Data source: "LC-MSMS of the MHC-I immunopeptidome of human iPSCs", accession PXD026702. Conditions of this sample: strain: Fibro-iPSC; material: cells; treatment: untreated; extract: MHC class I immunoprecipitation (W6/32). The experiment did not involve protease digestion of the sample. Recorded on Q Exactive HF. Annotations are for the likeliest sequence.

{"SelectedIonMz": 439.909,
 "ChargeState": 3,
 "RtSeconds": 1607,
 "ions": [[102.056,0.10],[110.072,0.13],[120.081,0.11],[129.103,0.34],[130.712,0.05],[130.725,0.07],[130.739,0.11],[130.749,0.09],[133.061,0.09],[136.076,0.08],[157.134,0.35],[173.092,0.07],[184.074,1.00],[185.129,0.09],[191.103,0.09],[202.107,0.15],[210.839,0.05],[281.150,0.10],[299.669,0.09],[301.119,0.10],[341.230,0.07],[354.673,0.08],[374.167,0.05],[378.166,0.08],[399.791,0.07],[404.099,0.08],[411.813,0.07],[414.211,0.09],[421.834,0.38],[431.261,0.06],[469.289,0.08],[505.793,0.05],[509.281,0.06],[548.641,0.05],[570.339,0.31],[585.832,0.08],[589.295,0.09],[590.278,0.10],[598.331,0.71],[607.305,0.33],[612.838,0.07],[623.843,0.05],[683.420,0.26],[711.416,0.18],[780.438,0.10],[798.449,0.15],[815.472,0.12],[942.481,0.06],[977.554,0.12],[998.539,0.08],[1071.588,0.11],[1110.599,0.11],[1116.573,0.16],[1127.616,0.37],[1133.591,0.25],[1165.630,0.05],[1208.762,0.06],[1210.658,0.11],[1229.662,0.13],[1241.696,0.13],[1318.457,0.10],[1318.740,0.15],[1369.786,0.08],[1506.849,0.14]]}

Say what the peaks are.
b5 (598.331), b10 (1127.616), a2 (157.134), y6 (607.305), a5 (570.339), a6 (683.420), y10 (1133.591), b6 (711.416), y10-17 (1116.573), b7 (798.449), b10-17 (1110.599), b11-18 (1210.658), b7-18 (780.438), y6-17 (590.278), imm. E (102.056), internal RQE (414.211), b5^2+ (299.669), y6-18 (589.295), y2 (191.103), b2 (185.129), b4 (469.289), y2-18 (173.092), b3 (341.230), y4-18 (374.167), y11^2+ (623.843)

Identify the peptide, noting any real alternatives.
  AIRQELSKSNTA: very high, 99%

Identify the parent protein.
Protein enabled homolog (ENAH, Q8N8S7), residues 580 to 591.